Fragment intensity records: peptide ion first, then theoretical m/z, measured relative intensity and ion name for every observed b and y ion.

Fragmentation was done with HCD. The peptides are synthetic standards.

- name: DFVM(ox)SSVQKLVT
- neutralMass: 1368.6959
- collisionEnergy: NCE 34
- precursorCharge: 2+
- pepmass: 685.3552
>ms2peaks
120.066 : 220 y1
219.134 : 220 y2
263.103 : 999 b2
362.171 : 430 b3
431.256 : 100 y8++
460.313 : 130 y4
504.773 : 20 y9++
509.206 : 220 b4
519.750 : 80 b9++
576.292 : 30 b10++
588.372 : 50 y5
596.238 : 90 b5
683.271 : 60 b6
687.440 : 20 y6
774.472 : 20 y7
782.339 : 100 b7
861.504 : 70 y8
910.398 : 130 b8
1008.539 : 60 y9
1038.492 : 60 b9
1151.577 : 180 b10

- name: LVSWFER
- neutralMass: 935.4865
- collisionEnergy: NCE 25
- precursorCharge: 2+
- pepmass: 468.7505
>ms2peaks
175.119 : 20 y1
213.160 : 210 b2
300.192 : 30 b3
362.674 : 20 y5++
451.230 : 90 y3
637.309 : 80 y4
724.341 : 999 y5
823.410 : 80 y6

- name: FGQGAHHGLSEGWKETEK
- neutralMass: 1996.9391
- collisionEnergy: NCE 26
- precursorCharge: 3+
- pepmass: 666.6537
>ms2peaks
147.113 : 302 y1
205.097 : 198 b2
276.155 : 62 y2
333.156 : 239 b3
377.203 : 208 y3
390.177 : 52 b4
439.224 : 458 y7++
453.222 : 302 b9++
496.738 : 62 b10++
506.246 : 83 y4
547.262 : 198 y9++
561.260 : 229 b11++
589.771 : 62 b12++
598.273 : 104 b6
632.314 : 156 y11++
634.341 : 239 y5
700.844 : 385 y12++
735.332 : 83 b7
769.373 : 500 y13++
804.892 : 219 y14++
833.403 : 999 y15++
877.441 : 187 y7
897.432 : 219 y16++
925.943 : 697 y17++
926.424 : 978 b17++
1093.516 : 219 y9
1121.512 : 83 b11
1263.622 : 62 y11

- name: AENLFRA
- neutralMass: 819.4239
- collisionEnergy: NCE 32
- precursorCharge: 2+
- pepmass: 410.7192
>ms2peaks
201.087 : 280 b2
246.156 : 150 y2
315.130 : 70 b3
375.201 : 40 y6++
393.224 : 400 y3
506.309 : 270 y4
620.352 : 999 y5
731.383 : 60 b6
749.394 : 110 y6